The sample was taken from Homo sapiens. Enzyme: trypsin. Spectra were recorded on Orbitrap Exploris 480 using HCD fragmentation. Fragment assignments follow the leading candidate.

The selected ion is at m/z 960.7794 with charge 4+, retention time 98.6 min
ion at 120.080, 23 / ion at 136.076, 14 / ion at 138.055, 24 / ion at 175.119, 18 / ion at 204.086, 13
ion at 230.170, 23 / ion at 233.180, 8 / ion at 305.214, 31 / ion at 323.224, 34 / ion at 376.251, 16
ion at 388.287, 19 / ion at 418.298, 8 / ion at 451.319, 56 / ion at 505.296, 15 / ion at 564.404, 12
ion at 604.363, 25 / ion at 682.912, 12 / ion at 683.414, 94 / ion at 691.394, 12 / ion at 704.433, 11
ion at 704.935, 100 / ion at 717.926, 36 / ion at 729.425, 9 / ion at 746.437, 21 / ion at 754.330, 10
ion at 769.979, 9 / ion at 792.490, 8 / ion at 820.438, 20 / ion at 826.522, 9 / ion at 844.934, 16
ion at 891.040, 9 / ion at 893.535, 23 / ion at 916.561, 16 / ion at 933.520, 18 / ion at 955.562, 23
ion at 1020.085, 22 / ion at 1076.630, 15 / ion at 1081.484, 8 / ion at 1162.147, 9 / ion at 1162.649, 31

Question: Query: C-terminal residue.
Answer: Residue: lysine (K).

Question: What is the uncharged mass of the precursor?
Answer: A neutral mass of 3839.088 Da follows from (m/z − 1.00728) × 4.

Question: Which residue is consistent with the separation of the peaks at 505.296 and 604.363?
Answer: The peaks are 99.067 apart, matching valine (V) with residue mass 99.068.

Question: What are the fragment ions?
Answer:
m/z 451.319: y1
m/z 564.404: y2
m/z 792.490: y4
m/z 893.535: y5
m/z 769.979: y8^2+
m/z 826.522: y9^2+
m/z 891.040: y10^2+
m/z 955.562: y11^2+
m/z 1020.085: y12^2+
m/z 1076.630: y13^2+
m/z 1162.649: y15^2+
m/z 376.251: b1
m/z 505.296: b2
m/z 604.363: b3
m/z 691.394: b4
m/z 820.438: b5
m/z 933.520: b6
m/z 683.414: b7^2+
m/z 844.934: b10^2+
m/z 305.214: whole tag

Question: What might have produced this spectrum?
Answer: (tmtpro)-AEVSELK(tmtpro)C(triox)GDLEEELK(tmtpro)NVTNNLK(tmtpro)
Confidence: high
Runners-up: none found

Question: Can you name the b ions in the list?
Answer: b1, b2, b3, b4, b5, b6, b7 and b10.

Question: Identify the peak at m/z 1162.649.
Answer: m/z 1162.649 is identified as y15^2+, representing the last 15 residues (GDLEEELKNVTNNLK), charge 2+.

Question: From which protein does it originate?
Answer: Tropomyosin alpha-4 chain (TPM4, P67936), residues 147 to 169.

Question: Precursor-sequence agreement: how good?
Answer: -2.5 ppm, based on a calculated m/z of 960.7818.